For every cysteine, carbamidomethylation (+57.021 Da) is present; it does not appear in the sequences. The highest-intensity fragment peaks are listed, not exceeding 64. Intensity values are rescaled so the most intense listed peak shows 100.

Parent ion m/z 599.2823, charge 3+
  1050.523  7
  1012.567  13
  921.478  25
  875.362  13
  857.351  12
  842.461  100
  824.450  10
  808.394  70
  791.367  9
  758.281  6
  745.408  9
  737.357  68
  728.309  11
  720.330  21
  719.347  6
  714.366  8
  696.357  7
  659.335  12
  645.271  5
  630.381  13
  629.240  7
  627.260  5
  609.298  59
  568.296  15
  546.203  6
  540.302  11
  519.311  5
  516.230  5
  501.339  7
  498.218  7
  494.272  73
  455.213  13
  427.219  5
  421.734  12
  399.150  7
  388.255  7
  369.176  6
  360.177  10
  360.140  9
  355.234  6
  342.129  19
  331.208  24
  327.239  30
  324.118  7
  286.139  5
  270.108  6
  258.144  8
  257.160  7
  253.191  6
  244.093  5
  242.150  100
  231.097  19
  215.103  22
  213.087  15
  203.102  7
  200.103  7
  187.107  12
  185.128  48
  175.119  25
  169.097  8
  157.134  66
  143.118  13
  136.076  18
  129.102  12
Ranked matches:
1. VDATEETELAQDYGVR | 0.99
Modified residues: none
Elemental formula: C75H118N20O31
Calculated monoisotopic mass: 1794.8272 Da
Mass error: -1.2 ppm
Matched intensity: 61%
Order taken from the database: V1-D2, T4-E5, G14-V15
Peak labels: 494.272 y4; 808.394 y7; 737.357 y6; 157.134 int(LA-28); 609.298 y5; 185.128 int(LA); 175.119 y1; 921.478 y8; 331.208 y3; 215.103 b2; 720.330 y6-17; 231.097 int(TE); 342.129 int(TEE-18); 136.076 immonium Y; 213.087 int(TE-18); 875.362 b8; 187.107 a2; 857.351 b8-18; 728.309 b7-18; 360.177 y6-18(2+); 791.367 y14(2+); 360.140 int(TEE); 258.144 a3; 498.218 b5-18; 203.102 int(TE-28); 1050.523 y9; 200.103 int(AQ); 257.160 y2-17; 719.347 y6-18; 286.139 b3; 645.271 b6; 516.230 b5; 244.093 int(QD); 627.260 b6-18

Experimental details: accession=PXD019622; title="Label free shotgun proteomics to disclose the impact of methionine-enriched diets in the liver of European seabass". Biological source: Dicentrarchus labrax. The sample: material: liver; time: 85 days of feeding. Digested with trypsin. Data were collected on Q Exactive.